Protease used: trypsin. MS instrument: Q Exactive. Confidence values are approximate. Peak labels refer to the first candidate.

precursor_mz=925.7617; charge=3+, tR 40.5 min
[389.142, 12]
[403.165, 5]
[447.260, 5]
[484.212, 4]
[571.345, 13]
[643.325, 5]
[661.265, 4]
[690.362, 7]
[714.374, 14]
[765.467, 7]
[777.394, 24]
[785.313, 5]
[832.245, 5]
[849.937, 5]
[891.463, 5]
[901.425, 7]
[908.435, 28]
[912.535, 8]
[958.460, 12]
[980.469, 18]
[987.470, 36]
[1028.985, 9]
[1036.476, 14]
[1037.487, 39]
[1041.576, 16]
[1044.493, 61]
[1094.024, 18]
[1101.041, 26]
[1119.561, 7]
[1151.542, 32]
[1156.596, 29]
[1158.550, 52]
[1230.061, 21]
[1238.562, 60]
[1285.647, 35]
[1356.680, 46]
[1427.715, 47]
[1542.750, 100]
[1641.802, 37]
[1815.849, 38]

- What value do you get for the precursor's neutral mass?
  With 1.00728 as the proton mass, (m/z − 1.00728) × 3 = 2774.263 Da.

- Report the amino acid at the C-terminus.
  Residue: lysine (K).

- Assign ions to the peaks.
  {"y_13": 1542.750, "y_18^2+": 1044.493, "y_21^2+": 1238.562, "y_20^2+": 1158.550, "y_12": 1427.715, "y_11": 1356.680, "y_15": 1815.849, "y_14": 1641.802, "y_17^2+": 987.470, "y_10": 1285.647, "y_9": 1156.596, "y_15^2+": 908.435, "y_19^2+": 1101.041, "y_21-NH3^2+": 1230.061, "y_8": 1041.576, "y_12^2+": 714.374, "y_7": 912.535, "y_6": 765.467, "int EIC(cam)": 403.165, "y_10^2+": 643.325, "b_7-NH3": 785.313}

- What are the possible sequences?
  - GEIC(cam)DINGTC(pam)VDAAEDEFFRLTTK	probable

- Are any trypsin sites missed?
  The peptide has 1, after R20.